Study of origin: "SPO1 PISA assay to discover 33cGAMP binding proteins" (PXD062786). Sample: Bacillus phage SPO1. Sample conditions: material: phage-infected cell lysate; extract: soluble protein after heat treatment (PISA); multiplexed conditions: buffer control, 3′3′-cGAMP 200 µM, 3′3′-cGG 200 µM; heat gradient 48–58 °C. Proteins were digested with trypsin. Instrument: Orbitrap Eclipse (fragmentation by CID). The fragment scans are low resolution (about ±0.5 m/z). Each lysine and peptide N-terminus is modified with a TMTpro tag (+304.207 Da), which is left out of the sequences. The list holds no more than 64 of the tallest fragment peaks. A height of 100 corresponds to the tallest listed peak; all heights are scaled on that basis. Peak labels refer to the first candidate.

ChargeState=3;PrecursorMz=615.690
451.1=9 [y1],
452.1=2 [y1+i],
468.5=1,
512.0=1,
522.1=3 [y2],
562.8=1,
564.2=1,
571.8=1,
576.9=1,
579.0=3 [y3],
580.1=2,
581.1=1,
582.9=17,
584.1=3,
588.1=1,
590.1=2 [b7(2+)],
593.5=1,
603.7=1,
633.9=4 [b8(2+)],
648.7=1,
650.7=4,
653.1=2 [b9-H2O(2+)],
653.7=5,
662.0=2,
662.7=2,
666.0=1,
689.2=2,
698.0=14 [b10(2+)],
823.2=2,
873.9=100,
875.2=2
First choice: IEYILQDSGAK (prob. 90%)
PTMs: only the fixed ones
Formula: C71[13C]14H139N15[15N]4O25
Calculated monoisotopic mass: 1844.0541 Da
Backbone bonds with an ion: 4 of 10
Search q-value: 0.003
Order not shown by the fragments: I1-D7